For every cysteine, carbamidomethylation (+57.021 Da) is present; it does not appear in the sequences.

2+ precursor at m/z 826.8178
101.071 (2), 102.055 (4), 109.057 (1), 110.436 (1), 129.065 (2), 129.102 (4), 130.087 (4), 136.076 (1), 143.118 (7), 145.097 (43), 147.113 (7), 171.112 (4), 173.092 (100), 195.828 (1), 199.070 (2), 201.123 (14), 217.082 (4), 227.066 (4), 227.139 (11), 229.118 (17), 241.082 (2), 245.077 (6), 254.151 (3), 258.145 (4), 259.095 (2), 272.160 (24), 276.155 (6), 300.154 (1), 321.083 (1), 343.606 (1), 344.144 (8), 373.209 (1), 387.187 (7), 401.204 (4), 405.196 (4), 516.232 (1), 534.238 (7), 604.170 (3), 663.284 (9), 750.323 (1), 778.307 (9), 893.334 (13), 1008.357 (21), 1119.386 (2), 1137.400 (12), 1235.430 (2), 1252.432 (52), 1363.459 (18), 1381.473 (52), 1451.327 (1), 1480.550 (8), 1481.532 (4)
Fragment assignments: 147.11 y1 | 276.16 y2 | 405.20 y3 | 534.24 y4 | 663.28 y5 | 778.31 y6 | 893.33 y7 | 1008.36 y8 | 1137.40 y9 | 1252.43 y10 | 1381.47 y11 | 1480.55 y12 | 173.09 b2 | 272.16 b3 | 401.20 b4 | 516.23 b5 | 1119.39 b10 | 129.10 y1-H2O | 130.09 y1-NH3 | 258.15 y2-H2O | 387.19 y3-H2O | 1363.46 y11-H2O | 254.15 b3-H2O | 145.10 a2 | 373.21 a4 | 143.12 int(AV-CO) | 171.11 int(AV) | 201.12 int(VE-CO) | 217.08 int(ED-CO) | 227.07 int(ED-H2O) | 229.12 int(VE) | 245.08 int(ED) | 300.15 int(AVE) | 344.14 int(VED) | 102.06 immonium E
Best candidate: TAVEDEDDDEEEEK (prob. 99%)
Elemental formula: C64H97N15O36; Matched intensity: 93%; Bond coverage: 12 of 13; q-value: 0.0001; Taxon: Danio rerio; Residues whose order the peaks leave open: T1-A2

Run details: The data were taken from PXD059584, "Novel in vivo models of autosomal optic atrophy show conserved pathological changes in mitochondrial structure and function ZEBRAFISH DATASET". The sample was sourced from Danio rerio. Sample details: material: larval heads. Protein digestion was performed with trypsin. Acquisition instrument: Q Exactive. Fragment m/z values are singly charged equivalents where a charge could be assigned, and as recorded otherwise.